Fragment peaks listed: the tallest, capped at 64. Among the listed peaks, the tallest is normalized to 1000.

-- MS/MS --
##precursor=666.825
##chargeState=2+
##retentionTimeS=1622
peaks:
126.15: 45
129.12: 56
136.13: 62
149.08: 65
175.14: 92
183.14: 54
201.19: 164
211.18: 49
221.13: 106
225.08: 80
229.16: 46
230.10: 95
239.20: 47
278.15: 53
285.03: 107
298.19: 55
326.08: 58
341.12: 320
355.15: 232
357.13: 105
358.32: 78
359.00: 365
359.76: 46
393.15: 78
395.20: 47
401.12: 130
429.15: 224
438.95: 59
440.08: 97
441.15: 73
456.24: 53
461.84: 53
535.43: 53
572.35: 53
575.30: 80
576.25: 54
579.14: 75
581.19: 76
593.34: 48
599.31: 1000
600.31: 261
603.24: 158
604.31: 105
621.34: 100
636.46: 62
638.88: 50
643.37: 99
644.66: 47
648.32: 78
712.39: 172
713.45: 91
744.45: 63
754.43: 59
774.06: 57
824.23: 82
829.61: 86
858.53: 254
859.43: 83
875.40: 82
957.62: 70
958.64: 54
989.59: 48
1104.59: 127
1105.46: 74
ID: EVDNYIPTPER [near certain, 99%]
Formula: C58H89N15O21
Intensity explained: 45%
Cleavages seen: 7 of 10
Protein's organism: Ruminiclostridium cellulolyticum
Observed mass: 1331.635 Da
Order taken from the database: E1-V2, P7-T8, P9-E10
Fragment annotation:
136.13 immonium Y
175.14 y1
201.19 a2
211.18 b2-18
229.16 b2
326.08 b3-18
401.12 y3
440.08 b4-18
599.31 y5
600.31 y5 M+1
603.24 b5-18
621.34 b5
712.39 y6
713.45 y6 M+1
858.53 y7-17
859.43 y7-17 M+1
875.40 y7
989.59 y8
1104.59 y9
1105.46 y9 M+1

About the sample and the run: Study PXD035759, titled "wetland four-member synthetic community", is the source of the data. Experimental condition: organism: Ruminiclostridium cellulolyticum + Desulfovibrio vulgaris + Methanospirillum hungatei + Methanosaeta concilii; strain: H10 + Hildenborough + JF-1 + GP6; material: cells (quad-culture cell pellet); medium: modified VM medium with 10 g/L cellulose. The proteins underwent trypsin digestion. Spectra were acquired by HCD fragmentation; the instrument was LTQ Orbitrap Elite. Low-resolution MS/MS; allow 0.5 m/z on fragment masses.